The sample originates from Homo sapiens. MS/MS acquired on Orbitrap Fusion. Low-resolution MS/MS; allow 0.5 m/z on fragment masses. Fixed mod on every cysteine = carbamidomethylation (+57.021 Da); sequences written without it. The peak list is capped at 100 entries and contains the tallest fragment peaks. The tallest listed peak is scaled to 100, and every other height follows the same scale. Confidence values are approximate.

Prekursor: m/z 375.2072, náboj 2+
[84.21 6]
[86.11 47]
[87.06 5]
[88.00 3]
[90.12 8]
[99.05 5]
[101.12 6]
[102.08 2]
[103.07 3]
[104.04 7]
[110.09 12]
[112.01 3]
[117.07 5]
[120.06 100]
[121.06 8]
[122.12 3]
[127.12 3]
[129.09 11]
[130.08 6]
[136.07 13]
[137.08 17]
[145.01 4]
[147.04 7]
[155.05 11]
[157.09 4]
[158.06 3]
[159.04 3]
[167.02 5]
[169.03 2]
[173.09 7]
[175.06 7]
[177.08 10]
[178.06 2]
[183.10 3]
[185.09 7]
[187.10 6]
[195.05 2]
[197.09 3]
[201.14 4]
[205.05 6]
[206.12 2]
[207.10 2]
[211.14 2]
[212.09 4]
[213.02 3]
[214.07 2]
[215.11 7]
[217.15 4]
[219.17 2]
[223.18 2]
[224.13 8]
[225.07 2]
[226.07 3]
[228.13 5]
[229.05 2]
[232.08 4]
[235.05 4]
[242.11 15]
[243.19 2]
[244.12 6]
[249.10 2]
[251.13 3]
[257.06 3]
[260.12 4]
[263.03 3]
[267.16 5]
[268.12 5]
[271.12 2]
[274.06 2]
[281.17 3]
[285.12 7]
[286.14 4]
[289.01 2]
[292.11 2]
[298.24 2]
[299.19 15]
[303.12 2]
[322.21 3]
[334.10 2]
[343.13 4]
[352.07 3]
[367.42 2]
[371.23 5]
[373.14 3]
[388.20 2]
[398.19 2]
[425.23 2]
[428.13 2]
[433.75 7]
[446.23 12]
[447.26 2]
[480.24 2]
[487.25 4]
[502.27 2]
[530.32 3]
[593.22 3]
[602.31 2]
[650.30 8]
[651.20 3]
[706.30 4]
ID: VGFFGSK(+8.01) (almost certain)
PTMs: a heavy SILAC label on K7
Elemental formula: C30[13C]6H52N6[15N]2O9
Precursor error: -0.1 ppm
Matched intensity: 34%
Backbone bonds with an ion: 6 of 6
Protein's organism: Homo sapiens
Peak identities: 120.06: imm. F | 137.08: y1-H2O | 242.11: y2 | 299.19: y3 | 446.23: y4 | 129.09: a2 | 155.05: y1 | 650.30: y6 | 157.09: b2 | 651.20: y6 isotope | 281.17: y3-H2O | 447.26: y4 isotope